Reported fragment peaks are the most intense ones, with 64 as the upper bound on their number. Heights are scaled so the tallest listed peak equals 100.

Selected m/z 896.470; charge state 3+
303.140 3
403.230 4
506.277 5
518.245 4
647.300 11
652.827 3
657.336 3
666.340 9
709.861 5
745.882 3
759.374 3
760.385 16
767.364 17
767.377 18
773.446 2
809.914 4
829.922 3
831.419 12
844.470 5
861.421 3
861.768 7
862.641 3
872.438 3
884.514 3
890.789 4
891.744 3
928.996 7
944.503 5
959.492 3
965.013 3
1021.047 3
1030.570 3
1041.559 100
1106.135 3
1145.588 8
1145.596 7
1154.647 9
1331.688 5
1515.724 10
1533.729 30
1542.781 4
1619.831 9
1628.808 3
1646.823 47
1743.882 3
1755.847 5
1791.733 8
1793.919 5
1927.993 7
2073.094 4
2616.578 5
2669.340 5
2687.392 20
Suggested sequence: SVYRPGLASVDWSDLPLALEDVER
Estimated confidence: probable, 90%
Could also be: none
Monoisotopic mass: 2686.3602 Da | Share of listed intensity explained: 71% | Bond coverage: 14 of 23 | Precursor neutral mass: 2686.388 Da
What each peak is:
ion	m/z
y9	1041.559
b15	1646.823
b14	1533.729
b14++	767.364
y6	760.385
y7	831.419
y5	647.300
b14-H2O	1515.724
b12++	666.340
y10	1154.647
b11	1145.596
b18	1927.993
b17++	928.996
b8	844.470
b13++	709.861
b12	1331.688
b4	506.277
y8	944.503
prec-NH3+++	890.789
y13	1542.781
y3	403.230
b16	1743.882
b15-H2O	1628.808
b10	1030.570
b16++	872.438
b12-H2O++	657.336
b19++	1021.047
b7	773.446

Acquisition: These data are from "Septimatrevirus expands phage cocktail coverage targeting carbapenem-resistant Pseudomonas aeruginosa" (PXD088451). Cleaved with trypsin. Spectrometer: timsTOF HT.